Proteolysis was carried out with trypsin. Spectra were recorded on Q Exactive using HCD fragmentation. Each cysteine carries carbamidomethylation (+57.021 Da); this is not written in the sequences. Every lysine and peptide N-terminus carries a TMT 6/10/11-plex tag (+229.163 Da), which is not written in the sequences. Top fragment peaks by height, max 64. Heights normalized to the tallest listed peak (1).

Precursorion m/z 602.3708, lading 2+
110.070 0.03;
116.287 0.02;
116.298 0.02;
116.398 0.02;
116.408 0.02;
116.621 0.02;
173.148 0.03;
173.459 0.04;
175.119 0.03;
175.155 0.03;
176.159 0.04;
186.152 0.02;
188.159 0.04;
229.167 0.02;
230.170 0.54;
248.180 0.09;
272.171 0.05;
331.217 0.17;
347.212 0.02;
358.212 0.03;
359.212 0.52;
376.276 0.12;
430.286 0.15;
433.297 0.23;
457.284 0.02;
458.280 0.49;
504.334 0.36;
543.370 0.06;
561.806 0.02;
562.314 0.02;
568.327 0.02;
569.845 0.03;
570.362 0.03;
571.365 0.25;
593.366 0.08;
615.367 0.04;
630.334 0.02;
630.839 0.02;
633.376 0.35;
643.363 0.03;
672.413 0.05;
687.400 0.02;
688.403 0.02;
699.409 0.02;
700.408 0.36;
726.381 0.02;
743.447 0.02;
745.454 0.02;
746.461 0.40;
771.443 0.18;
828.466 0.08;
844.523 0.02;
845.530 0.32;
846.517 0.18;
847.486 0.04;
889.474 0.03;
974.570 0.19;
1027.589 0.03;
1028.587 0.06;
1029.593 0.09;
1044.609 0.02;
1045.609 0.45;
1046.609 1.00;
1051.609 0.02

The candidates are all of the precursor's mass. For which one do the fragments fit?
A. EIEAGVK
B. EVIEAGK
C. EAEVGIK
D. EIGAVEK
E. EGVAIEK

Option B, EVIEAGK.

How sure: 99%
Labelled peaks: 230.170 is whole tag, 331.217 is a1, 359.212 is b1, 376.276 is y1, 430.286 is a2, 433.297 is y2, 458.280 is b2, 504.334 is y3, 543.370 is a3, 571.365 is b3, 593.366 is precursor-H2O²⁺, 615.367 is y4-H2O, 633.376 is y4, 672.413 is a4, 700.408 is b4, 743.447 is a5, 746.461 is y5, 771.443 is b5, 828.466 is b6, 845.530 is y6